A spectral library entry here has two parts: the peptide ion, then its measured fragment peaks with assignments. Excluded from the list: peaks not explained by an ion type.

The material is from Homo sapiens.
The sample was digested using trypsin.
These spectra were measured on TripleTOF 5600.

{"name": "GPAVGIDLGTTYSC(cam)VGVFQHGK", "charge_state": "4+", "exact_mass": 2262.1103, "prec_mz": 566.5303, "mzs": [86.10,110.07,120.08,127.09,136.08,155.08,286.14,325.18,341.20,452.22,469.25,592.31,610.32,616.32,641.31,691.83,715.40,762.35,772.42,871.47,1031.51,1118.55,1281.61], "intensities": [414,274,383,171,380,377,380,215,318,283,446,172,727,999,171,283,513,171,451,453,355,547,283], "annotation": ["imm L/I","imm H","imm F","a2","imm Y","b2","internal GID","b4","y3","y4-NH3","y4","b7-H2O","b7","y5","y11^2","y12^2","y6","y14-NH3^2","y7","y8","y9","y10","y11"]}
Conf.: 0.99